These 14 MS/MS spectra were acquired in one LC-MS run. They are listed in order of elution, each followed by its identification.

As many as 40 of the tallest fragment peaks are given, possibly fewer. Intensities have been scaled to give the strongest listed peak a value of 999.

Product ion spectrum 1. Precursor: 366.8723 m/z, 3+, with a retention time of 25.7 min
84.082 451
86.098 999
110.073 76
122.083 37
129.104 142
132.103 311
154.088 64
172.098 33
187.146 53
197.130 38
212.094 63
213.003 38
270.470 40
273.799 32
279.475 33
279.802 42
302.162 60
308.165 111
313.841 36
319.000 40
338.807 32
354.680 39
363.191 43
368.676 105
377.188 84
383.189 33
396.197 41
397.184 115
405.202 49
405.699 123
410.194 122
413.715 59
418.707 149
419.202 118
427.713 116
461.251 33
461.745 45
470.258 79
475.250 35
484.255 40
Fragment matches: 132.103 (y(1) +L), 377.188 (b(6)²⁺), 427.713 (b(7)²⁺ +T), 484.255 (b(8)²⁺ +L), 368.676 (b(6)-NH3²⁺), 418.707 (b(7)-H2O²⁺), 419.202 (b(7)-NH3²⁺), 475.250 (b(8)-H2O²⁺), 84.082 (Imm-K-NH3), 86.098 (Imm-L/I), 110.073 (Imm-H)
Best hit: KESDRHTLL 90%
Molecular formula: C46H79N15O16 | Cleavages seen: 3 of 8 | From protein: Translocation protein SEC63 homolog (SEC63, Q9UGP8) | Location: 416-424 | Residues whose order the peaks leave open: K1-H6

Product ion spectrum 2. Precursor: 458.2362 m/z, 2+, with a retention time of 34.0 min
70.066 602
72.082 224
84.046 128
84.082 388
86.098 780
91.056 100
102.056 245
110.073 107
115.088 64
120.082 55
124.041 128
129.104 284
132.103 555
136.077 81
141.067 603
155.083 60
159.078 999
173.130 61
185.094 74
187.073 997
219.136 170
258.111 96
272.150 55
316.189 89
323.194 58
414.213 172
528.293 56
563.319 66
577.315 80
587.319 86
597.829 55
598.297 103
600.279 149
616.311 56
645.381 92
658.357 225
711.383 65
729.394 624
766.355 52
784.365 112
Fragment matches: 132.103 (y(1) +L), 219.136 (y(2) +S), 316.189 (y(3) +P), 587.319 (y(5) +RD), 658.357 (y(6) +A), 729.394 (y(7) +A), 187.073 (b(2) +GE), 258.111 (b(3) +A), 600.279 (b(6) +ARD), 784.365 (b(8) +PS), 711.383 (y(7)-H2O), 766.355 (b(8)-H2O), 159.078 (a(2)), 185.094 (PS internal), 414.213 (AARD internal), 70.066 (Imm-P), 84.046 (Imm-E-H2O), 86.098 (Imm-L/I), 102.056 (Imm-E)
Best hit: GEAARDPSL 99%
Molecular formula: C37H62N12O15 | Cleavages seen: 6 of 8 | From protein: Protein FAM27A/B/C (FAM27B, Q5VT28) | Location: 9-17 | Residues whose order the peaks leave open: G1-E2, R5-D6

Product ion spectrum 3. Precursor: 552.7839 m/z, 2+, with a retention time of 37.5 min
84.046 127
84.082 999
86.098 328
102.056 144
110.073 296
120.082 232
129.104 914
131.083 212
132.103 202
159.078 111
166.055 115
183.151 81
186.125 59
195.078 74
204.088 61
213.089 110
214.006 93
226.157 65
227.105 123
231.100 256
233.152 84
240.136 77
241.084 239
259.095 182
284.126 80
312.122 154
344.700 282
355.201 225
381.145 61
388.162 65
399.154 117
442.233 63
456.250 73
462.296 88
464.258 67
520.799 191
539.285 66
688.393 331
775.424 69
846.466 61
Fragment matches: 132.103 (y(1) +L), 233.152 (y(2) +T), 462.296 (y(4) +KT), 688.393 (y(6) +PE), 344.700 (y(6)²⁺), 775.424 (y(7) +S), 846.466 (y(8) +A), 259.095 (b(2) +EE), 241.084 (b(2)-H2O), 312.122 (b(3)-H2O), 399.154 (b(4)-H2O), 102.056 (a(1)), 231.100 (a(2)), 355.201 (PEK internal), 442.233 (SPEK internal), 456.250 (PEKT internal), 84.046 (Imm-E-H2O), 84.082 (Imm-K-NH3), 86.098 (Imm-L/I)
Best hit: EEASPEKTTL 90%
Molecular formula: C46H77N11O20 | Cleavages seen: 6 of 9 | From protein: Centrosome-associated protein 350 (CEP350, Q5VT06) | Location: 1650-1659 | Residues whose order the peaks leave open: P5-E6, K7-T8

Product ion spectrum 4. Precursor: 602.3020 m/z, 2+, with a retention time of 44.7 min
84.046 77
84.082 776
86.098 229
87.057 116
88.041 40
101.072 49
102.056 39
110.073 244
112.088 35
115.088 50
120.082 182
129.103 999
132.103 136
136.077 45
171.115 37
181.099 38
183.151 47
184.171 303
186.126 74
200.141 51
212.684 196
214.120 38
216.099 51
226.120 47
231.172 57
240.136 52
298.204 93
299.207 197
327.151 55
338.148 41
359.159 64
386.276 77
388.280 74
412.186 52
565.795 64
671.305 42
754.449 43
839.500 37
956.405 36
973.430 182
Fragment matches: 132.103 (y(1) +L), 231.172 (y(2) +V), 359.159 (b(3) +KDD), 671.305 (b(6) +PSQ), 973.430 (b(9) +STN), 226.120 (b(2)-H2O), 327.151 (b(6)-H2O²⁺), 956.405 (b(9)-NH3), 84.046 (Imm-Q-NH3), 84.082 (Imm-K-NH3), 86.098 (Imm-L/I), 87.057 (Imm-N), 88.041 (Imm-D), 101.072 (Imm-Q)
Best hit: KDDPSQSTNVL 90%
Molecular formula: C49H82N14O21 | Cleavages seen: 4 of 10 | From protein: Immunoglobulin G-binding protein A (spa, P38507) | Location: 130-140 | Residues whose order the peaks leave open: K1-D3, P4-Q6, S7-N9

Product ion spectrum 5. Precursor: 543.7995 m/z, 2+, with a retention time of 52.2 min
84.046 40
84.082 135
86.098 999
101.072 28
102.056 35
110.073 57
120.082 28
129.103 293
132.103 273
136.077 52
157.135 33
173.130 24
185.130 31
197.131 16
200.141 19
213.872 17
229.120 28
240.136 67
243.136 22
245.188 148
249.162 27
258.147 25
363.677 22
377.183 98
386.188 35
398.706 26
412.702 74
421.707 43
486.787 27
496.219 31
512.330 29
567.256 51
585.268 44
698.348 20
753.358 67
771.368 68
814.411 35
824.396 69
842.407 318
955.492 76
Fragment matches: 132.103 (y(1) +L), 245.188 (y(2) +L), 258.147 (b(2) +KE), 771.368 (b(9)), 386.188 (b(9)²⁺), 842.407 (b(10) +A), 421.707 (b(10)²⁺), 955.492 (b(11) +L), 240.136 (b(2)-H2O), 753.358 (b(9)-H2O), 377.183 (b(9)-H2O²⁺), 824.396 (b(10)-H2O), 412.702 (b(10)-H2O²⁺), 814.411 (a(10)), 157.135 (AL-CO internal), 185.130 (AL internal), 84.046 (Imm-E-H2O), 84.082 (Imm-K-NH3), 86.098 (Imm-L/I), 102.056 (Imm-E)
Best hit: KEPSGGGGTALL 90%
Molecular formula: C46H79N13O17 | Cleavages seen: 4 of 11 | From protein: mRNA decay activator protein ZFP36L2 (ZFP36L2, P47974) | Location: 102-113 | Residues whose order the peaks leave open: K1-E2, P3-T9

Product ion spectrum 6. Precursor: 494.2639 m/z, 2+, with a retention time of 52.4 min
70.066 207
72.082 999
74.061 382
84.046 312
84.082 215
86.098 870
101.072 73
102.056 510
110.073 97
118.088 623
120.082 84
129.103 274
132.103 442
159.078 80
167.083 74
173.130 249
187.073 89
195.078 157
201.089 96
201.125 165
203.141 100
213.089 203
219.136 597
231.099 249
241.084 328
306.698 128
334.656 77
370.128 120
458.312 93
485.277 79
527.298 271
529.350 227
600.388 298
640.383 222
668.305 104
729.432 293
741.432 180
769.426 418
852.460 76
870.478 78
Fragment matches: 132.103 (y(1) +L), 203.141 (y(2) +A), 458.312 (y(4) +RV), 529.350 (y(5) +A), 600.388 (y(6) +A), 729.432 (y(7) +E), 241.084 (b(2)-H2O), 370.128 (b(3)-H2O), 668.305 (b(6)-H2O), 334.656 (b(6)-H2O²⁺), 102.056 (a(1)), 231.099 (a(2)), 201.089 (EA internal), 72.082 (Imm-V), 84.046 (Imm-E-H2O), 86.098 (Imm-L/I)
Best hit: EEEAARVAL 99%
Molecular formula: C41H70N12O16 | Cleavages seen: 6 of 8 | From protein: Large ribosomal subunit protein mL44 (MRPL44, Q9H9J2) | Location: 293-301 | Residues whose order the peaks leave open: R6-V7

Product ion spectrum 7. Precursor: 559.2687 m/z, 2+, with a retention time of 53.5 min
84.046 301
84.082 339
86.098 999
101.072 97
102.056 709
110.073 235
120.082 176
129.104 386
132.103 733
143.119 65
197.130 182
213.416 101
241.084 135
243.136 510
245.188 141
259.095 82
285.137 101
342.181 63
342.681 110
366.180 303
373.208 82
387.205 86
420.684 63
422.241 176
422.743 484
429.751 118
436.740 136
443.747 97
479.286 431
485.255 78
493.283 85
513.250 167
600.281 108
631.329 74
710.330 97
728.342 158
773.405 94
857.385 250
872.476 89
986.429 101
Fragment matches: 132.103 (y(1) +L), 366.180 (b(3) +VEH), 513.250 (b(4) +F), 600.281 (b(5) +S), 728.342 (b(6) +Q), 857.385 (b(7) +E), 986.429 (b(8) +E), 243.136 (y(2)-H2O), 710.330 (b(6)-H2O), 420.684 (b(7)-NH3²⁺), 485.255 (a(4)), 241.084 (EE-H2O internal), 259.095 (EE internal), 285.137 (HF internal), 84.046 (Imm-E-H2O), 86.098 (Imm-L/I), 101.072 (Imm-Q), 102.056 (Imm-E), 110.073 (Imm-H), 120.082 (Imm-F)
Best hit: VEHFSQEEL 99%
Molecular formula: C49H72N12O18 | Cleavages seen: 6 of 8 | From protein: CDK5 regulatory subunit-associated protein 2 (CDK5RAP2, Q96SN8) | Location: 645-653 | Residues whose order the peaks leave open: V1-H3

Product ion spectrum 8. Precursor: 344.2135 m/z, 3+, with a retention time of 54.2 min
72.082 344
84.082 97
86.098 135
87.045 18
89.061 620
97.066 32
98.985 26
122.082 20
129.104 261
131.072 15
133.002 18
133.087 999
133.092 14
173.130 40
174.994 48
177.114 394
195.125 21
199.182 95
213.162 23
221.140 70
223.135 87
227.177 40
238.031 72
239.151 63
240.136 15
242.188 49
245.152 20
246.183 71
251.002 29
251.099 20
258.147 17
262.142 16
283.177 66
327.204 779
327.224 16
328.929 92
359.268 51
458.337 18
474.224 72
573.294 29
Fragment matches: 246.183 (y(2) +KV), 359.268 (y(3) +L), 458.337 (y(4) +V), 258.147 (b(2) +KE), 474.224 (b(4) +TD), 573.294 (b(5) +V), 240.136 (b(2)-H2O), 72.082 (Imm-V), 84.082 (Imm-K-NH3), 86.098 (Imm-L/I)
Best hit: KETDVVLKV 99%
Molecular formula: C46H83N11O15 | Cleavages seen: 5 of 8 | From protein: A-kinase anchor protein 12 (AKAP12, Q02952) | Location: 1088-1096 | Residues whose order the peaks leave open: K1-E2, T3-D4, K8-V9

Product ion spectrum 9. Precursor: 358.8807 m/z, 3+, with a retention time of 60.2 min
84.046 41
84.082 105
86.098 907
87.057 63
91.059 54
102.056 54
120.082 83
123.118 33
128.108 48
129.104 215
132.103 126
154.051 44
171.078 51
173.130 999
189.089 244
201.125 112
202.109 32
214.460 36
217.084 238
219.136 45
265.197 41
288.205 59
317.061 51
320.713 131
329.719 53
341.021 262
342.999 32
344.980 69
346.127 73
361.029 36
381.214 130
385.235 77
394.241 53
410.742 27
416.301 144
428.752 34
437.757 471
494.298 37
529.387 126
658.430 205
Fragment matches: 132.103 (y(1) +L), 288.205 (y(2) +R), 416.301 (y(3) +K), 529.387 (y(4) +I), 265.197 (y(4)²⁺), 658.430 (y(5) +E), 329.719 (y(5)²⁺), 394.241 (y(6)²⁺ +E), 437.757 (y(7)²⁺ +S), 494.298 (y(8)²⁺ +L), 201.125 (b(2) +SL), 320.713 (y(5)-H2O²⁺), 385.235 (y(6)-H2O²⁺), 428.752 (y(7)-H2O²⁺), 173.130 (a(2)), 189.089 (SE-CO internal), 217.084 (SE internal), 346.127 (SEE internal), 84.046 (Imm-E-H2O), 84.082 (Imm-K-NH3), 86.098 (Imm-L/I), 102.056 (Imm-E)
Best hit: SLSEEIKRL 99%
Molecular formula: C46H83N13O16 | Cleavages seen: 8 of 8 | From protein: Desmoplakin (DSP, P15924) | Location: 1404-1412 | Residues whose order the peaks leave open: none

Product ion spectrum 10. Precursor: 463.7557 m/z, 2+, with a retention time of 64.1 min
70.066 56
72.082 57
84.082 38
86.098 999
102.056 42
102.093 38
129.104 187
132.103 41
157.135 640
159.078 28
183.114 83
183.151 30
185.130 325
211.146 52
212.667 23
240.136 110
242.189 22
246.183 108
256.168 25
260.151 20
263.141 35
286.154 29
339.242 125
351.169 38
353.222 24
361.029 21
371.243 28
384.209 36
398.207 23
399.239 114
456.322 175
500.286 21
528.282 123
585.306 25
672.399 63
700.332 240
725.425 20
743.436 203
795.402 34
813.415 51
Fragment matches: 132.103 (y(1) +L), 813.415 (y(7)), 242.189 (b(2) +IK), 500.286 (b(4) +EE), 286.154 (b(5)²⁺ +A), 795.402 (b(7) +SH), 398.207 (b(7)²⁺), 353.222 (b(3)-H2O), 84.082 (Imm-K-NH3), 86.098 (Imm-L/I), 102.056 (Imm-E)
Best hit: IKEEASHL 85%
Molecular formula: C40H67N11O14 | Cleavages seen: 5 of 7 | Residues whose order the peaks leave open: S6-H7

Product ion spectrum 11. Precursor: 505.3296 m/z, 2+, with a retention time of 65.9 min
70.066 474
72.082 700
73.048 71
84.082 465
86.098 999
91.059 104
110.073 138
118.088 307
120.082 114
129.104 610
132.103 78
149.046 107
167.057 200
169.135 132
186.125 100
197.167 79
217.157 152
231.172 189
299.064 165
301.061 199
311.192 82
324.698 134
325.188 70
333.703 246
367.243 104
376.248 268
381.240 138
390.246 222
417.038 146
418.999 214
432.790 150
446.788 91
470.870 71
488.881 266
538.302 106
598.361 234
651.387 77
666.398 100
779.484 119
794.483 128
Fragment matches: 118.088 (y(1) +V), 231.172 (y(2) +L), 666.398 (b(6)), 333.703 (b(6)²⁺), 779.484 (b(7) +L), 390.246 (b(7)²⁺), 446.788 (b(8)²⁺ +L), 324.698 (b(6)-H2O²⁺), 325.188 (b(6)-NH3²⁺), 381.240 (b(7)-H2O²⁺), 72.082 (Imm-V), 84.082 (Imm-K-NH3), 86.098 (Imm-L/I), 110.073 (Imm-H)
Best hit: KLLSHSLLV 90%
Molecular formula: C47H84N12O12 | Cleavages seen: 3 of 8 | From protein: Hemoglobin subunit alpha (HBA, P01966) | Location: 100-108 | Residues whose order the peaks leave open: K1-S6

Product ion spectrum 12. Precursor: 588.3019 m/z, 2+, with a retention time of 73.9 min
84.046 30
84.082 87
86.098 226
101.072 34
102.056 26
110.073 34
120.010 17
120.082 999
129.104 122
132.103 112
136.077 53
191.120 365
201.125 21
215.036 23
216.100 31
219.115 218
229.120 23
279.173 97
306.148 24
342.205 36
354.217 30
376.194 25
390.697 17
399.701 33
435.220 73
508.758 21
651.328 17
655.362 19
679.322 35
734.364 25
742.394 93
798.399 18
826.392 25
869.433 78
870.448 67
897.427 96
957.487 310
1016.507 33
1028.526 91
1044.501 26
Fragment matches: 132.103 (y(1) +L), 279.173 (y(2) +F), 655.362 (y(5) +RGY), 742.394 (y(6) +S), 870.448 (y(7) +Q), 957.487 (y(8) +S), 1028.526 (y(9) +A), 219.115 (b(2) +FA), 306.148 (b(3) +S), 734.364 (b(7)), 897.427 (b(8) +Y), 1044.501 (b(9) +F), 191.120 (a(2)), 869.433 (a(8)), 1016.507 (a(9)), 216.100 (SQ internal), 84.046 (Imm-Q-NH3), 86.098 (Imm-L/I), 101.072 (Imm-Q), 120.082 (Imm-F), 136.077 (Imm-Y)
Best hit: FASQSRGYFL 99%
Molecular formula: C55H78N14O15 | Cleavages seen: 8 of 9 | From protein: Neuromedin-U (NMU, P48645) | Location: 152-161 | Residues whose order the peaks leave open: R6-G7

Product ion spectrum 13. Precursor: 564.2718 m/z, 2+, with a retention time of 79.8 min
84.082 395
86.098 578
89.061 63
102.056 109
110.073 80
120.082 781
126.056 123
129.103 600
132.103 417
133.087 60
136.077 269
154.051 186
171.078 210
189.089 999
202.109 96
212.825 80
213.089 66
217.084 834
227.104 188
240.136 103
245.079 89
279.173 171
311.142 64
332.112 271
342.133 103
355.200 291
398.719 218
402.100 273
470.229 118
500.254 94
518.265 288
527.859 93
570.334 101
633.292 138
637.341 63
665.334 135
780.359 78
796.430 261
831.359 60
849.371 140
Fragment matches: 132.103 (y(1) +L), 279.173 (y(2) +F), 570.334 (y(4) +KY), 796.430 (y(6) +PE), 398.719 (y(6)²⁺), 217.084 (b(2) +SE), 332.112 (b(3) +D), 849.371 (b(7)), 831.359 (b(7)-H2O), 189.089 (a(2)), 213.089 (DP internal), 227.104 (PE internal), 245.079 (ED internal), 311.142 (YF internal), 342.133 (EDP internal), 355.200 (PEK internal), 470.229 (DPEK internal), 518.265 (PEKY internal), 665.334 (PEKYF internal), 84.082 (Imm-K-NH3), 86.098 (Imm-L/I), 102.056 (Imm-E), 120.082 (Imm-F), 136.077 (Imm-Y)
Best hit: SEDPEKYFL 99%
Molecular formula: C52H74N10O18 | Cleavages seen: 5 of 8 | From protein: A disintegrin and metalloproteinase with thrombospondin motifs 7 (ADAMTS7, Q9UKP4) | Location: 741-749 | Residues whose order the peaks leave open: S1-E2, P4-E5, K6-Y7

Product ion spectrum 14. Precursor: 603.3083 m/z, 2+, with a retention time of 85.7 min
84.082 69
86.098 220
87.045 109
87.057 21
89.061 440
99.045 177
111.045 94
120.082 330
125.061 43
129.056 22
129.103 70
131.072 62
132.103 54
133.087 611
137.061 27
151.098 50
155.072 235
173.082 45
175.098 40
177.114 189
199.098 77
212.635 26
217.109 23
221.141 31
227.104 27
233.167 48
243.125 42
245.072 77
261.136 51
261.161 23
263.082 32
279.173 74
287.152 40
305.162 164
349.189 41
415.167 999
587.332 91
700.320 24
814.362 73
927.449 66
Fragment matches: 132.103 (y(1) +L), 279.173 (y(2) +F), 700.320 (b(6)), 814.362 (b(7) +N), 927.449 (b(8) +L), 261.161 (y(2)-H2O), 84.082 (Imm-K-NH3), 86.098 (Imm-L/I), 87.057 (Imm-N), 120.082 (Imm-F)
Best hit: KEESPENLFL 90%
Molecular formula: C54H84N12O19 | Cleavages seen: 4 of 9 | From protein: Protein virilizer homolog (VIRMA, Q69YN4) | Location: 1445-1454 | Residues whose order the peaks leave open: K1-E6

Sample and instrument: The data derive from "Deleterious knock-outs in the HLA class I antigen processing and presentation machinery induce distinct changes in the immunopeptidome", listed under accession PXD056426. Taxon: Homo sapiens. Conditions of this sample: strain: HAP1; material: cultured cells; extract: HLA class I immunopeptides (W6/32 immunoprecipitation). The peptides were measured without protease digestion. The instrument in this experiment was Q Exactive HF; ions were fragmented by HCD.